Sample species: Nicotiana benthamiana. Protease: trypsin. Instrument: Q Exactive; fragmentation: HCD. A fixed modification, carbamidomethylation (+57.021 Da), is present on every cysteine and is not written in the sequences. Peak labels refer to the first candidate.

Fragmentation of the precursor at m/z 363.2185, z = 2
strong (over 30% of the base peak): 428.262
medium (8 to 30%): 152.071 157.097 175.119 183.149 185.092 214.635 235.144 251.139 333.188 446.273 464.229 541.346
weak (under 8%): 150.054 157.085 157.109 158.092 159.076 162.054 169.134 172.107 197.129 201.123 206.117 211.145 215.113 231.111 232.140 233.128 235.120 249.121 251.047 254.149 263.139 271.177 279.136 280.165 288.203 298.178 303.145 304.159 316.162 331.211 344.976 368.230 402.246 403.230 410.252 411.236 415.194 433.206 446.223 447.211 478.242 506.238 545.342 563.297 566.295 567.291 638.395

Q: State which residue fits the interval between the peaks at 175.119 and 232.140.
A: The peaks are 57.021 apart, matching glycine (G) with residue mass 57.021.

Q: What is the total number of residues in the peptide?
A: Residues: 7.

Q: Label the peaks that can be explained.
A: 175.119 y1, 232.140 y2, 331.211 y3, 428.262 y4, 214.635 y4²⁺, 541.346 y5, 271.177 y5²⁺, 638.395 y6, 185.092 b2, 298.178 b3, 157.109 y1-H2O, 158.092 y1-NH3, 215.113 y2-NH3, 410.252 y4-H2O, 411.236 y4-NH3, 280.165 b3-H2O, 157.097 a2, 169.134 int(PV-CO), 183.149 int(PI-CO), 197.129 int(PV), 211.145 int(PI), 254.149 int(PVG)

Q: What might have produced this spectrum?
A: SPIPVGR 0.85; SPLPVGR 0.15
These differ only by I and L, which have the same mass.

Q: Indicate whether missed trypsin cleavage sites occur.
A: Zero missed sites.